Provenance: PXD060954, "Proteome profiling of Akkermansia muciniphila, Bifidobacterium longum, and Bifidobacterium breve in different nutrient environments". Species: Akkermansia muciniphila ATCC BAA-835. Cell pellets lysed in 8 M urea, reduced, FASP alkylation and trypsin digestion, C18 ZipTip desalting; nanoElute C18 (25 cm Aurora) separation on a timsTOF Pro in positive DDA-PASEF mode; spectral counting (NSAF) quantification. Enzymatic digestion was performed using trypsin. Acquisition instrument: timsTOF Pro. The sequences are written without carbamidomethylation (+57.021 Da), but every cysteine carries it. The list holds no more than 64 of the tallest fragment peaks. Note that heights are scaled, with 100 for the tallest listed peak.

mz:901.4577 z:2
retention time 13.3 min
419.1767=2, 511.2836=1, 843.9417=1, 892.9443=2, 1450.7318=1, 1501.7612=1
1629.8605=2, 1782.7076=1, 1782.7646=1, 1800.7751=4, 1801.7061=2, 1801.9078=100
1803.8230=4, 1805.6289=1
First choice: DGKPIQSSQNMEQLVK (very likely)
Mass error: -1.7 ppm
Share of listed intensity explained: 86%
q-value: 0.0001
Protein match: Redoxin domain protein (Amuc_0378, B2UNA5)
Location: 206-221
Species: Akkermansia muciniphila
Measured neutral mass: 1800.901 Da
Residues the ladder does not order: P4-I5, Q6-K16
Ion assignments: b5 (511.28); y15++ (843.94); prec-NH3++ (892.94); y13 (1501.76); y14 (1629.86); prec (1801.91)